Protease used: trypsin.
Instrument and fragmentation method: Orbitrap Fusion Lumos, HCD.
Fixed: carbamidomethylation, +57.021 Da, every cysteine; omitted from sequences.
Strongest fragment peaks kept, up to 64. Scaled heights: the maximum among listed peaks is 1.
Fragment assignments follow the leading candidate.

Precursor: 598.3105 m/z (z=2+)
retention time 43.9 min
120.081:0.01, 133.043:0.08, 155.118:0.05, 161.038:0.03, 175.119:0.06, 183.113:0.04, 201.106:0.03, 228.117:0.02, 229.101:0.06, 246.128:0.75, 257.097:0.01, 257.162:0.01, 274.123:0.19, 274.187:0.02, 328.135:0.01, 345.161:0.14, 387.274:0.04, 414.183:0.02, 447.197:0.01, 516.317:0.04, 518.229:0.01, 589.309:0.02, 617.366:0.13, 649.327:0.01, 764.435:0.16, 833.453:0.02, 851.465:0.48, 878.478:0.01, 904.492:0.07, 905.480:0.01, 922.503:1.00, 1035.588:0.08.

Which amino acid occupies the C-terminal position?
R, that is, arginine.

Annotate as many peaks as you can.
y8: 922.503
a2: 246.128
y7: 851.465
b2: 274.123
y6: 764.435
b3: 345.161
y5: 617.366
y9: 1035.588
a1: 133.043
y8-H2O: 904.492
y1: 175.119
y3: 387.274
y4: 516.317
prec-H2O++: 589.309
y7-H2O: 833.453
y2: 274.187
b4-H2O: 414.183
y8-NH3: 905.480
immonium F: 120.081
y2-NH3: 257.162

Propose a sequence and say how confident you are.
  CLASFTELVR (prob. 0.99)

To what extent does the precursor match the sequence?
The deviation from the calculated m/z of 598.3106 is -0.2 ppm.

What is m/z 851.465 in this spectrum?
The ion y7 accounts for m/z 851.465: the last 7 residues (SFTELVR), charge 1+.

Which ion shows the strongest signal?
Ion: y8. m/z: 922.503. Corresponds to the last 8 residues (ASFTELVR), charge 1+.